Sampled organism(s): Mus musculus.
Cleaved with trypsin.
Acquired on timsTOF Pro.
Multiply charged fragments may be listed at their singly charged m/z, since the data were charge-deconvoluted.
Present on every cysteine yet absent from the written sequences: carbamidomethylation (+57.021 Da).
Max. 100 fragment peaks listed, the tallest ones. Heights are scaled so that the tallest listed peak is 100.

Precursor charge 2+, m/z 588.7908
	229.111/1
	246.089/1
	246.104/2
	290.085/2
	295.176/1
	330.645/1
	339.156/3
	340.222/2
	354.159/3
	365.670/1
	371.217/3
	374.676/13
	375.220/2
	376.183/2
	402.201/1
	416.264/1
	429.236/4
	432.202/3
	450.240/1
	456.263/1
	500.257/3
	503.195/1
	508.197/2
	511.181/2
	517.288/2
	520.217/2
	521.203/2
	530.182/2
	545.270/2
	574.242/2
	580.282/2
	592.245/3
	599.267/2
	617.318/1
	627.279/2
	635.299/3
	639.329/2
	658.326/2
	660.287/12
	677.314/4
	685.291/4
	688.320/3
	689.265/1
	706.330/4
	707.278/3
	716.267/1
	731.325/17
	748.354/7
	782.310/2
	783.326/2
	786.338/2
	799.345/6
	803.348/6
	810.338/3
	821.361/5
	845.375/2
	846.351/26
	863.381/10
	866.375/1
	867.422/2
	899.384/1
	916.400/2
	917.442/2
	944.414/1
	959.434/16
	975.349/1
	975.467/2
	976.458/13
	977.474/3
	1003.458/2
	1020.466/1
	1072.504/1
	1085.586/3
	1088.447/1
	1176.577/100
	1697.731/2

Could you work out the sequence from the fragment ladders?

Precursor neutral mass is 1175.567 Da (m/z 588.7908, charge state 2+).

y ladder from the C-terminus, baseline water + proton = 19.018:
y(n) 517.288: +498.270 = a gap, left open
y(n) 677.314: +160.026 = C(+57.02)
y(n) 748.354: +71.040 = A
y(n) 863.381: +115.027 = D
y(n) 976.458: +113.077 = L/I
From: last y ion; to: whole peptide (MH+); difference: 200.12 = a gap, perhaps L/I + S, or T + V

Reading from the N-terminal end, the b series starts at a proton (1.007):
b(n) 429.236: +428.229 = a gap, left open
b(n) 846.351: +417.115 = a gap, left open
Remainder from the last b ion to MH+ minus water: 312.21 = tentatively R + R

Joining the ladders at b 846.351 and y 517.288: 186.06 = a gap, perhaps A + D, or E + G

The steps fix (200.12 Da)LDAC(186.06 Da)(312.21 Da), where a mass stands for residues that they leave open. Leu and Ile weigh the same, so both are written L.

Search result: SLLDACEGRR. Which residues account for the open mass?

200.12 Da is SL, whose residues add up to 200.116.
186.06 Da is EG, whose residues add up to 186.064.
312.21 Da is RR, whose residues add up to 312.202.
The whole peptide comes to 1175.572 Da, against 1175.567 measured.

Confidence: secure, 99%
Marked peaks: {"1176.577": "parent", "846.351": "b8", "731.325": "y6-NH3", "959.434": "y8-NH3", "976.458": "y8", "374.676": "y6++", "660.287": "y5-NH3", "863.381": "y7", "748.354": "y6", "677.314": "y5", "429.236": "b4", "371.217": "y3-NH3", "500.257": "y4-NH3", "339.156": "y5++", "545.270": "y9++", "580.282": "parent-NH3++", "517.288": "y4", "845.375": "y7-H2O", "365.670": "y6-H2O++", "1072.504": "y9-NH3", "330.645": "y5-NH3++"}